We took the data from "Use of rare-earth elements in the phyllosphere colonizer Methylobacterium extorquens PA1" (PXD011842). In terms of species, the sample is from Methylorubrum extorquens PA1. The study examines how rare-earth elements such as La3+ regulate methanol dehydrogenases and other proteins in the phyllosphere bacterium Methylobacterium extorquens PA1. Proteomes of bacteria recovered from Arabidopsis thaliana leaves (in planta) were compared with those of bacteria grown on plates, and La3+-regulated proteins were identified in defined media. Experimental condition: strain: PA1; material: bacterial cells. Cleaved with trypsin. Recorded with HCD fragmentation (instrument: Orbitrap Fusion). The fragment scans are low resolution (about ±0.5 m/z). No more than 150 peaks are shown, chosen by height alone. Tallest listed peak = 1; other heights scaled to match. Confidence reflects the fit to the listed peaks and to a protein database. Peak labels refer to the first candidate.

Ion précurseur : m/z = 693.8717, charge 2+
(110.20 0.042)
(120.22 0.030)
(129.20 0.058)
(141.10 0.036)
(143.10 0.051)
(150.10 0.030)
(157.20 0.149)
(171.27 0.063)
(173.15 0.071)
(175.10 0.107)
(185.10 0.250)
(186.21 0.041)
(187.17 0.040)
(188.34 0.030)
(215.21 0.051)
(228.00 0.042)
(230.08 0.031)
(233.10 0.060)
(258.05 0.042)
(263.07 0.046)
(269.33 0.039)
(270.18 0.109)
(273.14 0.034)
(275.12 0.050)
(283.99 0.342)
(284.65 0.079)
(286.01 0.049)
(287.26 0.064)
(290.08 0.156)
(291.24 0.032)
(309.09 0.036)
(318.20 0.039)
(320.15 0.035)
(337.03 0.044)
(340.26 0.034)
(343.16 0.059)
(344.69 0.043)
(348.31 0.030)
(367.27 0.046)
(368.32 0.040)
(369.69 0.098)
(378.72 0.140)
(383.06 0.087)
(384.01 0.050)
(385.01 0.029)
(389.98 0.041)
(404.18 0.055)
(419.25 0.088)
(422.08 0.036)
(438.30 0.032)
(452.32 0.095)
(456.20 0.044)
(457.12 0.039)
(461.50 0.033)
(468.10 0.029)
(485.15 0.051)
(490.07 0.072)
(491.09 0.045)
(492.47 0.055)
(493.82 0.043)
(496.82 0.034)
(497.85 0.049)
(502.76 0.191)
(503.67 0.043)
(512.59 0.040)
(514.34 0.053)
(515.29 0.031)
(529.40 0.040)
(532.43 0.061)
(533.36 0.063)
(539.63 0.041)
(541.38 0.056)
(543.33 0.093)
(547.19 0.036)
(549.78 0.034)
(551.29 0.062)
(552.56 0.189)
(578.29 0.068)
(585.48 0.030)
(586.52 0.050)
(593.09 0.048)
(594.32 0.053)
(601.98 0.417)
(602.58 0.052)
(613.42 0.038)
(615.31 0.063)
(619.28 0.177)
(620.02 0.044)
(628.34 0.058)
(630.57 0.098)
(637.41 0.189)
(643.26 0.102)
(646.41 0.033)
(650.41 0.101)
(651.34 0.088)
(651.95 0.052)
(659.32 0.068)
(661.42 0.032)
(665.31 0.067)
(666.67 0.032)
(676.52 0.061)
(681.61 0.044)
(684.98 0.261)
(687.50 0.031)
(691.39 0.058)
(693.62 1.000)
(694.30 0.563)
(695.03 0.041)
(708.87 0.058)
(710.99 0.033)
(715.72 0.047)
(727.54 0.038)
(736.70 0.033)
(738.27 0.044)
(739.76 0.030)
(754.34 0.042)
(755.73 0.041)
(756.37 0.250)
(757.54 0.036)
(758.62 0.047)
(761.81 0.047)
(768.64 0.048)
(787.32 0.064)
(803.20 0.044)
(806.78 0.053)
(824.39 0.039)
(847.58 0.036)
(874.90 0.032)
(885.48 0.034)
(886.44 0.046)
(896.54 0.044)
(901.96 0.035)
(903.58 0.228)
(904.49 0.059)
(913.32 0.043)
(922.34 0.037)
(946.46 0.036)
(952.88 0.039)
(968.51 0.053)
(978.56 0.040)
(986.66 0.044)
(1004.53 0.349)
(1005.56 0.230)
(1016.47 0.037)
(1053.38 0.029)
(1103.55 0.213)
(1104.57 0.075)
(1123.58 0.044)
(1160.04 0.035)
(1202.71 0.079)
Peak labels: 175.10: y1; 290.08: y2; 419.25: y3; 619.28: y5; 756.37: y6; 378.72: y6^2; 903.58: y7; 1004.53: y8; 502.76: y8^2; 1103.55: y9; 552.56: y9^2; 601.98: y10^2; 637.41: y11^2; 185.10: b2; 968.51: b9; 273.14: y2-NH3; 886.44: y7-NH3; 157.20: a2; 684.98: precursor-H2O^2; 110.20: imm H; 120.22: imm F; 757.54: y6 isotope; 904.49: y7 isotope; 1005.56: y8 isotope; 1104.57: y9 isotope
Match: LAVVTFHSLEDR
Estimated confidence: near certain
Other candidates: none in contention
Formula: C62H99N17O19; Calculated mass: 1385.7303 Da; Precursor mass error: -1.1 ppm; Share of listed intensity explained: 34%; Cleavages seen: 10 of 11; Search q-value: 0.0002; Protein match: Ribosomal RNA small subunit methyltransferase H (rsmH, A9VW37); Protein positions: 250-261; Observed mass: 1385.729 Da; Order not shown by the fragments: S8-L9